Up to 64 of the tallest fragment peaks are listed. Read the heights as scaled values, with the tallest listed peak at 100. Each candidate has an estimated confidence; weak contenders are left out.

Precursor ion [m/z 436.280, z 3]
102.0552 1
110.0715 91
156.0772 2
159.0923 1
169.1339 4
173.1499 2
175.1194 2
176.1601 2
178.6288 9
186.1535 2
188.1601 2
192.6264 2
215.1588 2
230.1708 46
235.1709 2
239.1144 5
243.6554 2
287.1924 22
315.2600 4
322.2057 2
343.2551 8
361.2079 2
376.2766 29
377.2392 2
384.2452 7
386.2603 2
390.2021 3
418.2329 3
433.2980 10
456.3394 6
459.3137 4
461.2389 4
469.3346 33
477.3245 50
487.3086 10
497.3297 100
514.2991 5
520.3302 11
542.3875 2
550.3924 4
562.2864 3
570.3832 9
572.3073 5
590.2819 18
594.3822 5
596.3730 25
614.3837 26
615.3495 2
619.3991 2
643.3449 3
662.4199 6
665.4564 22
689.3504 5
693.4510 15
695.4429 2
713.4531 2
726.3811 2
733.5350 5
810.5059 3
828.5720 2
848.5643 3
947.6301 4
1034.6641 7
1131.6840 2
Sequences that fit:
- [TMT6plex]-GPLPVHTK[TMT6plex]: 99%
Modifications: a TMT 6/10/11-plex tag on the N-terminus and a TMT 6/10/11-plex tag on K8
Calculated monoisotopic mass: 1305.8175 Da
Cleavages seen: 7 of 7
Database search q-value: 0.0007
Protein's organism: Homo sapiens
Order not shown by the fragments: none
Annotated peaks: y1 at 376.2766, y2 at 477.3245, y3 at 614.3837, y4 at 713.4531, y5 at 810.5059, b1 at 287.1924, b2 at 384.2452, b3 at 497.3297, b4 at 594.3822, b5 at 693.4510, y2-H2O at 459.3137, y3-H2O at 596.3730, y4-H2O at 695.4429, a3 at 469.3346, a5 at 665.4564, int HT at 239.1144, H immonium at 110.0715, intact tag at 230.1708

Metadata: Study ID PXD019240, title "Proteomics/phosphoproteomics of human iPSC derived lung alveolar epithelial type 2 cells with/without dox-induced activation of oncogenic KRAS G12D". Species of origin: Homo sapiens. The sample: strain: iPSC line with NKX2-1 GFP and SFTPC tdTomato reporters; material: iPSC-derived alveolar epithelial type 2 cells; genotype: doxycycline-inducible KRAS G12D in AAVS1; extract: whole proteome; tmt mix: doxycycline vs vehicle. Digestion enzyme: trypsin. Spectrometer: Q Exactive HF-X. Where isotope peaks gave a fragment's charge, it was converted to its singly charged m/z.